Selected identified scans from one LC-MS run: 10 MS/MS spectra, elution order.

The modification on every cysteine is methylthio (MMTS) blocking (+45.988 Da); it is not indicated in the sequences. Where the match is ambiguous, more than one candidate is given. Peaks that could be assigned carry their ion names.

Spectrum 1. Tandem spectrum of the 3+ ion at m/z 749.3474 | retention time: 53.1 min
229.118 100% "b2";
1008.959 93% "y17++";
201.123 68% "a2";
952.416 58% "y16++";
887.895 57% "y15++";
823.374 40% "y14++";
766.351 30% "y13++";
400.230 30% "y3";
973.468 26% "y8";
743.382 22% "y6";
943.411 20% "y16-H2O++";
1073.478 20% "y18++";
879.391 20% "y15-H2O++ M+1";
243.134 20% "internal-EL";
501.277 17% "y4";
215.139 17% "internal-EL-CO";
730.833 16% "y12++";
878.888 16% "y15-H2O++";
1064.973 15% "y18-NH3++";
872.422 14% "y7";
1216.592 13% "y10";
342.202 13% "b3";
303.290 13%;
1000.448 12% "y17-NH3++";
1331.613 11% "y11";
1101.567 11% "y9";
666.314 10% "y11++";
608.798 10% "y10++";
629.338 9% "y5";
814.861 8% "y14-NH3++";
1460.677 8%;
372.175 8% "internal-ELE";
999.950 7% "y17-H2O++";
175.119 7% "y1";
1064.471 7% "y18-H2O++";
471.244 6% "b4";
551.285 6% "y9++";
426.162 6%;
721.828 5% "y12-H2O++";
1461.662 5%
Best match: VELEENAEDDKTENQTPQR via the M+1 peak [secure]
Backbone bonds with an ion: 17 of 18
Taxon: Mus musculus
Neutral mass: 2245.020 Da (M+1 peak)
Order not shown by the fragments: P17-Q18

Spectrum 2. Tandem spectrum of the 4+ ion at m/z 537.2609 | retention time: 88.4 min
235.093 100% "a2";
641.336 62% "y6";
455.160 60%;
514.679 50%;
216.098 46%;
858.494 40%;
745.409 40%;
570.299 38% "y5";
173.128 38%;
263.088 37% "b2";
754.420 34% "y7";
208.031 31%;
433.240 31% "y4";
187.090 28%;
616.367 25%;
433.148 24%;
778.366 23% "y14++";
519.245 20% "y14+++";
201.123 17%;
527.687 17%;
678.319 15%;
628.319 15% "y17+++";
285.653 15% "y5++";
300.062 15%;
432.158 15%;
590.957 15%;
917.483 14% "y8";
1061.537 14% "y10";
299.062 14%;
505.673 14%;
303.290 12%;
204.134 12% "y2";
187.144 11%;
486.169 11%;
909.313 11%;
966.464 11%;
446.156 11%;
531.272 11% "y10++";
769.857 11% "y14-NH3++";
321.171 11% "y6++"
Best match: LCLTLHNNEGSYLAHTQGK via the M+1 peak [secure]
Backbone bonds with an ion: 9 of 18
Taxon: Mus musculus
Neutral mass: 2145.014 Da (M+1 peak)
Order not shown by the fragments: L1-C2, L3-L5, H6-E9, G10-S11, T16-Q17, G18-K19

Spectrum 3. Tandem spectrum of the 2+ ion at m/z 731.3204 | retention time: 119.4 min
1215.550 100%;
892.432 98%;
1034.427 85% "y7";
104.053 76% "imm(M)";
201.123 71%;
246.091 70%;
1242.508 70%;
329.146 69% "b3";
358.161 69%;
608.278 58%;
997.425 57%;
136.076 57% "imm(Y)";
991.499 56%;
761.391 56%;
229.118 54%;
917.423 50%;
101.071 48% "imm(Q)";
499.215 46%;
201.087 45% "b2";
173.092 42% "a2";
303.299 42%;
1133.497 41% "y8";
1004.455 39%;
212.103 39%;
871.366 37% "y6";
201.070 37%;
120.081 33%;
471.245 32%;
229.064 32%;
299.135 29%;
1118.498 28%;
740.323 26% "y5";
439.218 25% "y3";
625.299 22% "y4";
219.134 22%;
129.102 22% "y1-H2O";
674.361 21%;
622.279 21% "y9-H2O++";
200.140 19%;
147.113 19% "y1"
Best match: AEQVYMDWYEK [secure]
Mass error: -1.3 ppm
Backbone bonds with an ion: 8 of 10
Taxon: Mus musculus
Neutral mass: 1460.626 Da
Order not shown by the fragments: A1-E2, Y9-E10

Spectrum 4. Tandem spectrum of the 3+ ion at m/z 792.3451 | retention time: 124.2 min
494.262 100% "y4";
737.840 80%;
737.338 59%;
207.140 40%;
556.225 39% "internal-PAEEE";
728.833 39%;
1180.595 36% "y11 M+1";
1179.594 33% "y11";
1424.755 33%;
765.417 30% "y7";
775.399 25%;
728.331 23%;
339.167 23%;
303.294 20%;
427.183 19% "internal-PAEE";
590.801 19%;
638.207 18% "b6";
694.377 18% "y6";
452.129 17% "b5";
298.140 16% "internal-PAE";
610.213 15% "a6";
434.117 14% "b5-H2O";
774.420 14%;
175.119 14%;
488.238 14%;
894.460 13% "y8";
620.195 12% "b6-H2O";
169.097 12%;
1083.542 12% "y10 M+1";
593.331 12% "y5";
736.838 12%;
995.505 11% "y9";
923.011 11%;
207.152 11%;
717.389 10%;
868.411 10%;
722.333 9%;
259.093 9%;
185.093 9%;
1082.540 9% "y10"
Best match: SGSCAWPAEEEPSTEATVPSYK via the M+3 peak [probable]
Backbone bonds with an ion: 10 of 21
Taxon: Mus musculus
Neutral mass: 2374.013 Da (M+3 peak)
Order not shown by the fragments: S1-A5, P7-E11, P19-K22

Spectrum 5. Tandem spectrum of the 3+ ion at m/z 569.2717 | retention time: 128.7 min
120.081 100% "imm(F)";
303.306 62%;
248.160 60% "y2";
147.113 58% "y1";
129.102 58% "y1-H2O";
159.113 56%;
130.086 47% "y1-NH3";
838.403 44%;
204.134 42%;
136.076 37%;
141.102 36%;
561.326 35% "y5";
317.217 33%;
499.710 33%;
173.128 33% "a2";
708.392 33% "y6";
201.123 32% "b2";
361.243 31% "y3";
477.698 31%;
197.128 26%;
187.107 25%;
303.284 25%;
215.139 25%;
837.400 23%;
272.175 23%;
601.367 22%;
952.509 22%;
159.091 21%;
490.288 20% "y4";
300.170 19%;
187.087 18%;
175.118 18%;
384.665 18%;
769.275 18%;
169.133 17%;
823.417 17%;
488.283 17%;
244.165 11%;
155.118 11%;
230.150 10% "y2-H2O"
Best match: LSQTFPNADFAEITK with an aluminium ion in place of three protons (+23.958 Da); the site is not settled [probable]
Taxon: Mus musculus
Neutral mass: 1704.793 Da

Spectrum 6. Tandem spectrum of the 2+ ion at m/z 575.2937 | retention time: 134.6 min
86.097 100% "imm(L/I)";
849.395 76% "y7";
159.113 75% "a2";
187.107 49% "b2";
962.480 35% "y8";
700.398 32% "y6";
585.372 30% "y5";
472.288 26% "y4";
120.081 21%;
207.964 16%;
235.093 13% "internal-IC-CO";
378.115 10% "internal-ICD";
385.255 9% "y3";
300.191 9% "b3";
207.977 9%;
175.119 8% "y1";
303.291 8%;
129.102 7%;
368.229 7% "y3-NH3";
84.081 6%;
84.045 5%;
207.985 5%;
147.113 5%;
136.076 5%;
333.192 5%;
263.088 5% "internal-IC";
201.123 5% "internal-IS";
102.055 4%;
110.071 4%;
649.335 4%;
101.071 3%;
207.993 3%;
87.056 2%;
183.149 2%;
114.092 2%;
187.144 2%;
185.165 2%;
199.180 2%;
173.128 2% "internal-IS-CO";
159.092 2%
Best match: SVICDISPLR via the M+1 peak [secure]
Backbone bonds with an ion: 7 of 9
Taxon: Mus musculus
Neutral mass: 1148.573 Da (M+1 peak)
Order not shown by the fragments: S1-V2, P8-L9

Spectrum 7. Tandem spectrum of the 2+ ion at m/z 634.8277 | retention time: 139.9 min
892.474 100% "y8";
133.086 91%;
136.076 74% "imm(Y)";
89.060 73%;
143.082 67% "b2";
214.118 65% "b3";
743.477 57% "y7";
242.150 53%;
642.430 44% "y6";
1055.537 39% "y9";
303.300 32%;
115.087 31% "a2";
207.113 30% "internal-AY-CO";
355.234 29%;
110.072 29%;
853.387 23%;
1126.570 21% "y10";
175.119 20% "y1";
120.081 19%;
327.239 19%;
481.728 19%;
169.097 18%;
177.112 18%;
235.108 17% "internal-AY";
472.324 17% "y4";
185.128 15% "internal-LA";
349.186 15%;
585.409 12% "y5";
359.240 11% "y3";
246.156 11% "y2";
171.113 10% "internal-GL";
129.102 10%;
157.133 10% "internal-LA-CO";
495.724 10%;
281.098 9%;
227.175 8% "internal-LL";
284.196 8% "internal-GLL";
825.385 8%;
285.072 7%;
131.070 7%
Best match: AAAYCTGLLLAR [secure]
Mass error: -0.7 ppm
Backbone bonds with an ion: 10 of 11
Taxon: Mus musculus
Neutral mass: 1267.641 Da
Order not shown by the fragments: none

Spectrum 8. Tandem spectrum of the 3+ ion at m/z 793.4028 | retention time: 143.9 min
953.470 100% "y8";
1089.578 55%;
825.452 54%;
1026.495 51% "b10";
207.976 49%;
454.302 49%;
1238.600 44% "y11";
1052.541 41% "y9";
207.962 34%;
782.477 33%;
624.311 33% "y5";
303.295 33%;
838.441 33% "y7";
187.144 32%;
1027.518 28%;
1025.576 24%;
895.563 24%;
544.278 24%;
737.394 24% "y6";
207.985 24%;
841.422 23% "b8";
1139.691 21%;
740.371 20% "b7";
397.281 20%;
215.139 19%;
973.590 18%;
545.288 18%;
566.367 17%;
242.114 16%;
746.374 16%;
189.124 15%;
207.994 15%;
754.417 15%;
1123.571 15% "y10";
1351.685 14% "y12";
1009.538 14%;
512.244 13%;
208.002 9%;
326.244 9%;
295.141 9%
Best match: GIHDGLFTGQIDAVDTLNATYR via the M+1 peak [probable]
Backbone bonds with an ion: 10 of 21
Taxon: Mus musculus
Neutral mass: 2377.187 Da (M+1 peak)
Order not shown by the fragments: G1-F7, G9-Q10, N18-R22

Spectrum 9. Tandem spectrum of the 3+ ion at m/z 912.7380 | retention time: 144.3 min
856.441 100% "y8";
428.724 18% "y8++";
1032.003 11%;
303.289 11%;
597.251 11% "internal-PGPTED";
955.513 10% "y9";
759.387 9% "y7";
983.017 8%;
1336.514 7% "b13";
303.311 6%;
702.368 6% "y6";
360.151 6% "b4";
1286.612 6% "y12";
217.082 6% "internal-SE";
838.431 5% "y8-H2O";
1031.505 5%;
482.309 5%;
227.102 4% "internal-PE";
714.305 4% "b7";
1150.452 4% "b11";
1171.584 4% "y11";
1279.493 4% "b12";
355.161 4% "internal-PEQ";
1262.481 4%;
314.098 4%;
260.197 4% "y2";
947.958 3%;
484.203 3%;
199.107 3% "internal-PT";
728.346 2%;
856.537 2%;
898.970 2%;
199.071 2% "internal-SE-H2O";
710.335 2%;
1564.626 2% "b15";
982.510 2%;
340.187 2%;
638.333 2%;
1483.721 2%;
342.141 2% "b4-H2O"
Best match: ASNSPEQSSCLEGLDSEVPGPTEDLK via the M+1 peak [probable]
Backbone bonds with an ion: 12 of 25
Taxon: Mus musculus
Neutral mass: 2735.192 Da (M+1 peak)
Order not shown by the fragments: A1-S4, P5-Q7, S8-L11, S16-E17, P21-D24, L25-K26

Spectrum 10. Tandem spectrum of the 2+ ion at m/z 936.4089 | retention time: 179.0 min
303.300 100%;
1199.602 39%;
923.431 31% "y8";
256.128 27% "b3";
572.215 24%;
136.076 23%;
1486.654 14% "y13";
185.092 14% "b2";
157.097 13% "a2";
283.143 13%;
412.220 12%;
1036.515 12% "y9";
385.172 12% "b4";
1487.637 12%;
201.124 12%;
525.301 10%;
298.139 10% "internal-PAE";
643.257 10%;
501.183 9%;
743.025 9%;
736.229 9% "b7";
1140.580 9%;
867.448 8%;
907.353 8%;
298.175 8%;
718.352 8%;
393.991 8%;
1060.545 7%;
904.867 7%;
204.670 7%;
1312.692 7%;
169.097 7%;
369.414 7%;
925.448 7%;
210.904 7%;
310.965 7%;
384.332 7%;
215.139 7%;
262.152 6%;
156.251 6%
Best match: SPAESCDVLGDIQTCIK via the M+1 peak [probable]
Backbone bonds with an ion: 6 of 16
Taxon: Mus musculus
Neutral mass: 1870.803 Da (M+1 peak)
Order not shown by the fragments: S1-P2, S5-D7, G10-K17

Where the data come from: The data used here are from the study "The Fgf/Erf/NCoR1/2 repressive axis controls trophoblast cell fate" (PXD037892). Organism of origin: Mus musculus. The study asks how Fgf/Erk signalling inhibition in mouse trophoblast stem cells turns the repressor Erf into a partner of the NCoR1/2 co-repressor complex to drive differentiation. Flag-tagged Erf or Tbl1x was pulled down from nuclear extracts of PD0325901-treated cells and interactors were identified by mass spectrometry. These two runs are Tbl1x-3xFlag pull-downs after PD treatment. Sample details: strain: TSGFP trophoblast stem cell line; material: trophoblast stem cells; genotype: Tbl1x-3xFlag overexpression; treatment: PD0325901; dose: 3 µM; extract: anti-FLAG co-immunoprecipitation of nuclear extract, on-bead digest; method: Q Exactive HF. The protein sample was treated with trypsin for digestion. Fragmentation = HCD.